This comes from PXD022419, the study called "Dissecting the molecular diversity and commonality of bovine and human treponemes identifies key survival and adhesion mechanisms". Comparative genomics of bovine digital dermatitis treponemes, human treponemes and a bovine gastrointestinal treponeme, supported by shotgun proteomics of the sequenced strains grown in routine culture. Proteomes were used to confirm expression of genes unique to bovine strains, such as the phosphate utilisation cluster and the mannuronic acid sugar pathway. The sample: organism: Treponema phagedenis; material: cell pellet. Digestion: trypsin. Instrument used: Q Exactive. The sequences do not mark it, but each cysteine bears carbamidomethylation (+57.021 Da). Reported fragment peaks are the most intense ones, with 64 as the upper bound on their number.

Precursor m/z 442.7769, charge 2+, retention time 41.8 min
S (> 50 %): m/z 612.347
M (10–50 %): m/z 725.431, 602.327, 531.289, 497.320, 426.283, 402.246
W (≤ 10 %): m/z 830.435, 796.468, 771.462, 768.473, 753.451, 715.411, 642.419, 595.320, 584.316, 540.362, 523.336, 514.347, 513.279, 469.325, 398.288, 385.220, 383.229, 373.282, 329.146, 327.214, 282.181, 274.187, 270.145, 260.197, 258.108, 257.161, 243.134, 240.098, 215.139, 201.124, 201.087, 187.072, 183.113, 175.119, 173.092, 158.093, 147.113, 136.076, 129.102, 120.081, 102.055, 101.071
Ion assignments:
mz,ion
102.055,imm E
129.102,y1-H2O
147.113,y1
215.139,a2
243.134,b2
260.197,y2
373.282,y3
642.419,y6
753.451,y7-H2O
771.462,y7
Shortlist:
  LETPALIK - high
PTMs: none | Error: +1.6 ppm | Intensity explained: 8% | Observed mass: 883.539 Da | Residues the ladder does not order: T3-A5
Likely also present: RLGVADIAEQVR, charge 3, m/z 442.92; its peaks: y1 175.119, y2 274.187, b3 327.214, y3 402.246, b4 426.283, b5 497.320, y4 531.289, y5 602.327, b6 612.347, y6 715.411, b7 725.431, b8 796.468, y7 830.435